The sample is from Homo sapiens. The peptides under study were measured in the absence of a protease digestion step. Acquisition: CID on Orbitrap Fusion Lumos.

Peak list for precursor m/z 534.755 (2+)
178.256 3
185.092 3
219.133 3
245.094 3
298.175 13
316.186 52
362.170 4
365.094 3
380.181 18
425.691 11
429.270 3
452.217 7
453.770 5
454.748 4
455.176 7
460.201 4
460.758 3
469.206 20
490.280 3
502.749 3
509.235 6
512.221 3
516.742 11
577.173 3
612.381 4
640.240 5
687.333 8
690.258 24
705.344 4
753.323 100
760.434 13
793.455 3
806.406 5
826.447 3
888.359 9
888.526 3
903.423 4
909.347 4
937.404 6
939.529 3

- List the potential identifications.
  M(ox)PHEELPSL (confident)

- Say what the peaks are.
  185.09 internal PS | 219.13 y2 | 245.09 b2 | 298.18 y3-H2O | 316.19 y3 | 425.69 b7++ | 429.27 y4 | 460.20 b8-H2O++ | 469.21 b8++ | 509.24 internal HEEL | 640.24 b5 | 753.32 b6 | 806.41 y7-H2O | 937.40 b8

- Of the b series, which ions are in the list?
  b2, b5, b6, b7 and b8.